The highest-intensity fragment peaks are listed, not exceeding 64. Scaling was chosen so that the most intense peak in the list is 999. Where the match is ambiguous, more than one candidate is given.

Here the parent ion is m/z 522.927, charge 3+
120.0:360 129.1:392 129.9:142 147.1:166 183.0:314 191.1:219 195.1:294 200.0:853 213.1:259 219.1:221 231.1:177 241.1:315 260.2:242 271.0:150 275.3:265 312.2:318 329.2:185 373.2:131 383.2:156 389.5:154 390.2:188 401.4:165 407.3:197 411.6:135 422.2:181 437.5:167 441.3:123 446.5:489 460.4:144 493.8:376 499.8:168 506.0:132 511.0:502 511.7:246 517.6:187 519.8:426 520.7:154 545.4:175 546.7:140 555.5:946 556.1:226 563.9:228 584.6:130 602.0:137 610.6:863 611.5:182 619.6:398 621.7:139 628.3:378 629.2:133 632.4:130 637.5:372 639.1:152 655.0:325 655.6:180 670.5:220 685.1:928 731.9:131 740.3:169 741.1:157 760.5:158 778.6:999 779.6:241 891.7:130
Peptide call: EEAQAFLGTTEDKK
Assignment confidence: 99%
Chemical formula: C67H107N17O26; Explained intensity: 29%; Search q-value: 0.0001; Order taken from the database: G8-D12
Assigned peaks:
- 147.1: y1
- 275.3: y2
- 778.6: y7
- 891.7: y8
- 446.5: y8(2+)
- 519.8: y9(2+)
- 555.5: y10(2+)
- 619.6: y11(2+)
- 655.0: y12(2+)
- 441.3: b4-NH3
- 390.2: y3 or y7(2+)
- 120.0: Imm-F
- 779.6: y7 13C

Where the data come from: Sampled organism(s): Methylorubrum extorquens PA1. The sample: strain: PA1; material: bacterial cells. The sample was digested using trypsin. Which instrument and fragmentation? Orbitrap Fusion and HCD. Fragment masses are of low resolution, good to about 0.5 m/z.